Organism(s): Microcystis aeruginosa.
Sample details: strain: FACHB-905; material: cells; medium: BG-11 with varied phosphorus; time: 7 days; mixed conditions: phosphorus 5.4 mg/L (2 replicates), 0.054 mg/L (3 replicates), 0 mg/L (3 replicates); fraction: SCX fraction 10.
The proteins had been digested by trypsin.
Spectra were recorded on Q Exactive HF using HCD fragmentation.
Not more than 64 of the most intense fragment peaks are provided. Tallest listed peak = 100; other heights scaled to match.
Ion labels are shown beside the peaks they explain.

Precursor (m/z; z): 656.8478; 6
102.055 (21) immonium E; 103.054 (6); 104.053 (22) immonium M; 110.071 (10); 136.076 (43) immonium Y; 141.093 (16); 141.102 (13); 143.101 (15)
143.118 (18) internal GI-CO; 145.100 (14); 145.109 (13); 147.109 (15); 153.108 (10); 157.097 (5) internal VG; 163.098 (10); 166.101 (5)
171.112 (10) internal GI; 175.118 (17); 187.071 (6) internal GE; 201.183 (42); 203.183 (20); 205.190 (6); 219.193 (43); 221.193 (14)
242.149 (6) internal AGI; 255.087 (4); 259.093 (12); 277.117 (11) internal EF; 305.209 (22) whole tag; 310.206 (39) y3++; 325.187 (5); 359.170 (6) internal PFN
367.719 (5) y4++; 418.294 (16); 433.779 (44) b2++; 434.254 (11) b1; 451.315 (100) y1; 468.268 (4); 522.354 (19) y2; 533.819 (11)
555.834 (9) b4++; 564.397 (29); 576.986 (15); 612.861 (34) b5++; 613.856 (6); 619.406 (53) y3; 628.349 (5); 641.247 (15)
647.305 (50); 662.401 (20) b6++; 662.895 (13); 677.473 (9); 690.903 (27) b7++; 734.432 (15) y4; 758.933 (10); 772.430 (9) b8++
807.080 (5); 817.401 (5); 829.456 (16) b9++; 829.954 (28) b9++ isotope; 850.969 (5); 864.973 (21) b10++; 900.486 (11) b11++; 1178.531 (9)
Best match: (+304.21)-EK(+304.21)PFNVGYNAATGEFSDM(+15.99)FEAGIVDPAK(+304.21) as its M+3 isotope
Chance of being right: 90%
Mods: an iTRAQ 8-plex tag on the N-terminus, an iTRAQ 8-plex tag on K2, oxidation on M18 and an iTRAQ 8-plex tag on K28 | Elemental formula: C156[13C]21H270N41[15N]3O54S | Explained intensity: 56% | Backbone bonds with an ion: 14 of 27 | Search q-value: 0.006 | Source protein: Chaperonin GroEL (groEL1, B0JUI2) | Protein positions: 471-498 | Species: Microcystis aeruginosa | Order taken from the database: P3-F4, T12-V24